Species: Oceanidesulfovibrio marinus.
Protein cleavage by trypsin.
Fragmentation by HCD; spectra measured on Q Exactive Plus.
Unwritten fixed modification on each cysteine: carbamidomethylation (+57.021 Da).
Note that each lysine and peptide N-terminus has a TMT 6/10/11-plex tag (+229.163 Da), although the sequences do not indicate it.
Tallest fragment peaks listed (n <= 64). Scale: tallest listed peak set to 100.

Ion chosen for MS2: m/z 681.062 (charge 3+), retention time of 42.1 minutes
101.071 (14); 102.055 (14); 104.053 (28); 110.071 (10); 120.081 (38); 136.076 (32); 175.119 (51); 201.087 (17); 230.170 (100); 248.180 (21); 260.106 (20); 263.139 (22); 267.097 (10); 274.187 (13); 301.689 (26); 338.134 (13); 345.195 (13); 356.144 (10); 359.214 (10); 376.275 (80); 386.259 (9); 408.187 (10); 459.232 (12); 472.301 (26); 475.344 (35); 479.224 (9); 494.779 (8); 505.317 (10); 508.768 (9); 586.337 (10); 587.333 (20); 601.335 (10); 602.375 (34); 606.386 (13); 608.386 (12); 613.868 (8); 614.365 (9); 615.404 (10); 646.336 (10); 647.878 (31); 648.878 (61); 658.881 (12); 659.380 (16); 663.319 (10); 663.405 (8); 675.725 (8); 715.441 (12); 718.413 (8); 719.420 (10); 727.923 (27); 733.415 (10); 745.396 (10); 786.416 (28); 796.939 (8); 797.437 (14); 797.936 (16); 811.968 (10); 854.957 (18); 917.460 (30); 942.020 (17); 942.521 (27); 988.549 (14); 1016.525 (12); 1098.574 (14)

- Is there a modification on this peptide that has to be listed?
  No modifications to list.

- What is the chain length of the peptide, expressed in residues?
  Its length is 13 residues.

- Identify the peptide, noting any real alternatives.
  NLEKPWVEPAIMR
Probability correct: 99%

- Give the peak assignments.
  230.170 -> intact tag, 175.119 -> y1, 104.053 -> Imm-M, 727.923 -> b8²⁺, 472.301 -> b4²⁺, 587.333 -> y5, 1098.574 -> y9, 797.437 -> y7-H2O, 102.055 -> Imm-E, 586.337 -> b3, 811.968 -> b10²⁺, 614.365 -> b6²⁺ M+1, 613.868 -> b6²⁺, 663.405 -> b7²⁺

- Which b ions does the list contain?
  b3, b4, b6, b7, b8 and b10.

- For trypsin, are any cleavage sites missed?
  No missed sites.

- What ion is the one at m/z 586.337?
  m/z 586.337 is identified as b3, representing the first 3 residues (NLE), charge 1+.

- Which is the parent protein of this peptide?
  Sulfite exporter TauE/SafE family protein (E8L03_15990, A0ABX6NI71), residues 224 to 236 (not unique: other genes encoding it, 1).